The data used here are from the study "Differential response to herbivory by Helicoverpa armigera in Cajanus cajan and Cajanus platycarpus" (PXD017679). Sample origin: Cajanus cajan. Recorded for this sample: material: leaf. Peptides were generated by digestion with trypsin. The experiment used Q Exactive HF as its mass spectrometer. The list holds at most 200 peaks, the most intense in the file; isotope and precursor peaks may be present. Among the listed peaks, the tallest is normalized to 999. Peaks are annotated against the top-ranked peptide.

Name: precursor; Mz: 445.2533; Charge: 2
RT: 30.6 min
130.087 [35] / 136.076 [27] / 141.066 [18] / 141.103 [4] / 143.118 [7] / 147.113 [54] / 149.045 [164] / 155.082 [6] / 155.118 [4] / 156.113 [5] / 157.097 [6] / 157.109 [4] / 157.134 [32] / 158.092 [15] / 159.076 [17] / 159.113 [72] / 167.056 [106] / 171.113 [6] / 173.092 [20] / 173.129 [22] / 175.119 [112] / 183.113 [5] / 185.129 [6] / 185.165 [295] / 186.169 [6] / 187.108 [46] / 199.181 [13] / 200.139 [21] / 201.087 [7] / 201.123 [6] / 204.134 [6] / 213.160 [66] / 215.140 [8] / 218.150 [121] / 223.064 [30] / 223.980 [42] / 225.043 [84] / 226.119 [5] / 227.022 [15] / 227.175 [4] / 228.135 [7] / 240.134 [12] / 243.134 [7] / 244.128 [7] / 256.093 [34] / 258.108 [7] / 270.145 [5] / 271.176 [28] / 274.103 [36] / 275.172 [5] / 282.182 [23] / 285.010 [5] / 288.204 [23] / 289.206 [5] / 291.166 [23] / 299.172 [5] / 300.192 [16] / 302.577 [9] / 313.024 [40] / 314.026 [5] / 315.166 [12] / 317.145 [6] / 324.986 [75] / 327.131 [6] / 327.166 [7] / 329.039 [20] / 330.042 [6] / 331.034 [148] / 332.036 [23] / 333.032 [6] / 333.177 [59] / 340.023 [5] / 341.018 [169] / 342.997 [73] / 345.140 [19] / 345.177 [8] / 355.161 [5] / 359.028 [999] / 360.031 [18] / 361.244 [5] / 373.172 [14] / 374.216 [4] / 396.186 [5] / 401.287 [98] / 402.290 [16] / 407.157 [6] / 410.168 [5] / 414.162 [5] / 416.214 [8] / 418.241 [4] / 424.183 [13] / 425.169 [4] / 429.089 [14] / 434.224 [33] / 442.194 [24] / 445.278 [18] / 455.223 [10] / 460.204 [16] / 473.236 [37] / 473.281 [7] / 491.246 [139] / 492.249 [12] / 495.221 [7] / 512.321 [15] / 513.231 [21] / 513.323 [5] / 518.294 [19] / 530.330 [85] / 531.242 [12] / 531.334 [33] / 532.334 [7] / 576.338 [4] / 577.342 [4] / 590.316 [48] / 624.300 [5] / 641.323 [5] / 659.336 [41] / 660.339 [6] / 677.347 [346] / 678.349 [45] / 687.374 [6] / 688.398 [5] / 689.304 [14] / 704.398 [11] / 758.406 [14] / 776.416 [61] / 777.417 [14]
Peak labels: y7+ at 677.347, a2+ at 185.165, y5+ at 491.246, y2+ at 218.150, b2+ at 213.160, y8+ at 776.416, y3+ at 333.177, y1+ at 147.113, y6+ at 590.316, y7+ isotope at 678.349, y7-H2O+ at 659.336, y5-H2O+ at 473.236, internal GTD at 274.103, y1-NH3+ at 130.087, internal GTD-H2O at 256.093, y4+ at 434.224, b3-H2O+ at 282.182, y2-H2O+ at 200.139, internal GTDA at 345.140, b3+ at 300.192, y8-H2O+ at 758.406, internal VGTD at 373.172, y8+ isotope at 777.417, y5+ isotope at 492.249, y3-H2O+ at 315.166, y4-H2O+ at 416.214, internal SVGT at 345.177, internal SVG at 244.128, y2-NH3+ at 201.123, a2+ isotope at 186.169, y7-H2O+ isotope at 660.339, internal SVG-H2O at 226.119
Possible identities: {"IVSVGTDAK": 0.99}
Calculated mass: 888.4916 Da; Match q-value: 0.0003; Precursor neutral mass: 888.492 Da; Order taken from the database: none